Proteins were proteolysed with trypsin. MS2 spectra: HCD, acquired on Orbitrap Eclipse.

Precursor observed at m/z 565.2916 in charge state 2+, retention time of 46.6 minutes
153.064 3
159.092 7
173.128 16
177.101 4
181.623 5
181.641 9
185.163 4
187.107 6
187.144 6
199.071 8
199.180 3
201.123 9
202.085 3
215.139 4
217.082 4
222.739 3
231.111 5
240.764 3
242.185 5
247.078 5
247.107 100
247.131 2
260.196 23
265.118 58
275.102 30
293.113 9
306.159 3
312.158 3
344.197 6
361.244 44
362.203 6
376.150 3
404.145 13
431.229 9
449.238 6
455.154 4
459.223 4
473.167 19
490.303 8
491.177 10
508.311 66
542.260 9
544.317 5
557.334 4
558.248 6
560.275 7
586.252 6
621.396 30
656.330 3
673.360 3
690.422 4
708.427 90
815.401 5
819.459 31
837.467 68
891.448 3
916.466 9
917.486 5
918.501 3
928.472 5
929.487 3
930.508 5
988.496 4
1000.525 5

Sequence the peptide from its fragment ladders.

The 2+ precursor ion, m/z 565.2916, has neutral mass 1128.569 Da.

y ladder as read from the C-terminus, with water plus a proton (19.018) as the base:
y2 260.196: +241.178 = tentatively K + L/I, order unknown
y3 361.244: +101.048 = T
y4 508.311: +147.067 = F
y5 621.396: +113.085 = L/I
y6 708.427: +87.031 = S
y7 837.467: +129.040 = E
y8 1000.525: +163.058 = Y
End of the y ladder to MH+: 129.05 = E

The steps fix EYESLFT<241.178>, where a mass stands for residues that they leave open. Mass does not tell L from I, so L stands for either.

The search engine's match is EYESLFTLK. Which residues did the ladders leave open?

241.178 Da is LK, whose residues add up to 241.179.
Its calculated mass is 1128.570 Da, and the precursor gives 1128.569.

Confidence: 0.99
Labelled peaks: 173.13 (internal SL-28) | 187.14 (internal TL-28) | 199.07 (internal ES-18) | 201.12 (internal SL) | 215.14 (internal TL) | 217.08 (internal ES) | 242.19 (y2-18) | 260.20 (y2) | 265.12 (a2) | 275.10 (b2-18) | 293.11 (b2) | 344.20 (internal LFT-18) | 361.24 (y3) | 362.20 (internal LFT) | 404.15 (b3-18) | 449.24 (internal SLFT) | 490.30 (y4-18) | 491.18 (b4-18) | 508.31 (y4) | 621.40 (y5) | 690.42 (y6-18) | 708.43 (y6) | 819.46 (y7-18) | 837.47 (y7) | 1000.53 (y8)